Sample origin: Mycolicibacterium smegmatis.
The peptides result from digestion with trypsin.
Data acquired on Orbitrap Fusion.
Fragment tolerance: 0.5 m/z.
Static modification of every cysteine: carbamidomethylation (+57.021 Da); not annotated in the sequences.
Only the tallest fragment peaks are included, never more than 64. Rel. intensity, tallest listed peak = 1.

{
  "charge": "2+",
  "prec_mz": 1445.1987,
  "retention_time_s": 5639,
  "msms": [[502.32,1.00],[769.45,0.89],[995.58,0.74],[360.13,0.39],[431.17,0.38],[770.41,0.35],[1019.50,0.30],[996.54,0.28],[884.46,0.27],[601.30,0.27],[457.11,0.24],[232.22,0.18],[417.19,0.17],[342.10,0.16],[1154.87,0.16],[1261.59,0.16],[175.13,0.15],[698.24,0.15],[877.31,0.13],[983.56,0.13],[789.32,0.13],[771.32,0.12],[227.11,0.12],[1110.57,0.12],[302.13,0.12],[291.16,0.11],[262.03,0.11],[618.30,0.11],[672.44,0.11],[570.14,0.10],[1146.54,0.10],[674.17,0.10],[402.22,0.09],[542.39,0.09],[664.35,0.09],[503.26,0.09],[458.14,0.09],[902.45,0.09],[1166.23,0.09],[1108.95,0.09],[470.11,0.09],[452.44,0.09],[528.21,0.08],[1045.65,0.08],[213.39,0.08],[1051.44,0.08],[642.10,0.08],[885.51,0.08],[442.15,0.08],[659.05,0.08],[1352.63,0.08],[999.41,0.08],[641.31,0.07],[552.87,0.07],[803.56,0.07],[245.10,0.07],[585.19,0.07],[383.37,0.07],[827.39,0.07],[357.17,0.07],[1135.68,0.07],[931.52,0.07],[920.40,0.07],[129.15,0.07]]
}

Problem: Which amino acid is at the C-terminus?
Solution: Arginine, i.e. R.

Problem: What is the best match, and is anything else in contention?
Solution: {"TAEVSADDIVVHDAQIDDPAYAFALSR": 0.99}

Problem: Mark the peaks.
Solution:
175.13  y1
245.10  y2-NH3
262.03  y2
302.13  b3
357.17  y3-H2O
383.37  b4-H2O
664.35  y6
674.17  b7
769.45  y14^2
789.32  b8
827.39  y7
884.46  b9-H2O
885.51  b9-H2O isotope
902.45  b9
983.56  b10-H2O
995.58  y9
996.54  y9 isotope
1110.57  y10
1166.23  y21^2
1352.63  b13